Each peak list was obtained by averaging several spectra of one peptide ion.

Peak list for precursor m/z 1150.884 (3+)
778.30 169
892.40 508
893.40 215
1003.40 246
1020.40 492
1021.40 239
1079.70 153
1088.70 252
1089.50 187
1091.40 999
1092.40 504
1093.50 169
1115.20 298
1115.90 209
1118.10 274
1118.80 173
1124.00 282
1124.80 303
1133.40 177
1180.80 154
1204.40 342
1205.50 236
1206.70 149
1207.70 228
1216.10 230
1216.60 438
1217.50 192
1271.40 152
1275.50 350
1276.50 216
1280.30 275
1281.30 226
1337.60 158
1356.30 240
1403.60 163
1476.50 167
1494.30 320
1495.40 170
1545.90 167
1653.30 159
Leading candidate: ITAADKTEGSLEGC(+57.02)LDC(+57.02)LLQALAQNNAETSEK
Certainty: very likely
Modifications: carbamidomethylation on C14 and carbamidomethylation on C17
Formula: C141H236N40O56S2
Bond coverage: 9 of 31
Stretches of unproven order: I1-E12, G13-L19, N26-E28, T29-K32
What each peak is:
778.30: y7
892.40: y8
1020.40: y9
1091.40: y10
1204.40: y11
1275.50: y12
1403.60: y13
1118.10: y20++
1216.60: b12
1088.70: b20++
1124.00: b21++
1180.80: b22++
1216.10: b23++
1280.30: b24++
1337.60: b25++
1494.30: b28++
1003.40: y9-NH3
1115.20: b21-H2O++
1079.70: y30+++ or b20-H2O++
893.40: y8 M+1
1021.40: y9 M+1
1092.40: y10 M+1
1205.50: y11 M+1
1217.50: b12 M+1
1276.50: y12 M+1

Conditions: Sample organism: Rattus norvegicus. Spectra were acquired by CID fragmentation. Fragment m/z values are accurate only to about 0.5.